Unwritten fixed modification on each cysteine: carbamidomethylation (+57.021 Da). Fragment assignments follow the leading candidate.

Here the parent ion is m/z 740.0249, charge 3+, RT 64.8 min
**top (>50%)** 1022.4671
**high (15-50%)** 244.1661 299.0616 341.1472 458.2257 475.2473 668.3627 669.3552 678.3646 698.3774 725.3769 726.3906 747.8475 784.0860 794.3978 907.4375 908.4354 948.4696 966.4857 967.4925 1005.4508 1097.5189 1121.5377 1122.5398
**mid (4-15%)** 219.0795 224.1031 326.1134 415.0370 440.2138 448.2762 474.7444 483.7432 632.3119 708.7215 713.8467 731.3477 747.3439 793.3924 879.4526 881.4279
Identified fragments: 448.28 y4; 678.36 y6 +TE; 793.39 y7 +D; 907.44 y8 +N; 1022.47 y9 +D; 1121.54 y10 +V; 747.34 y14 2+; 458.23 b4; 668.36 b6 +PL; 725.38 b7 +G; 879.45 b9 +PG; 966.49 b10 +S; 483.74 b10 2+; 1097.52 b11 +M; 1005.45 y9-NH3; 440.21 b4-H2O; 948.47 b10-H2O; 474.74 b10-H2O 2+; 219.08 int(SM); 747.85 y14 2+ isotope; 967.49 b10 isotope; 1122.54 y10 isotope
Peptide matches:
- KAEEPLGPGSMVDNDTESTLK - 0.90
Mods: none; Chemical formula: C92H152N24O37S; Precursor mass error: +2.6 ppm; Explained intensity: 64%; Bond coverage: 11 of 20; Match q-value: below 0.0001; Protein: E3 ubiquitin/ISG15 ligase TRIM25 (Trim25, A0A8C2M594); Location: 355-375; Species: Cricetulus griseus; Observed mass: 2217.053 Da; Residues the ladder does not order: K1-E4, P5-L6, P8-G9, T16-E17, S18-K21

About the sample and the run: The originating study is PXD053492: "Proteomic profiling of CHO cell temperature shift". The sample comes from Cricetulus griseus. Cells were lysed in RIPA buffer with sonication, then digested with trypsin by semi-automated SP3. Peptides were separated by nano C18 reversed-phase LC with a 150 min gradient and analysed by Orbitrap DDA (top 20 HCD) in positive mode. Digestion of the proteins employed trypsin. How were the spectra acquired? On Orbitrap Eclipse, using HCD.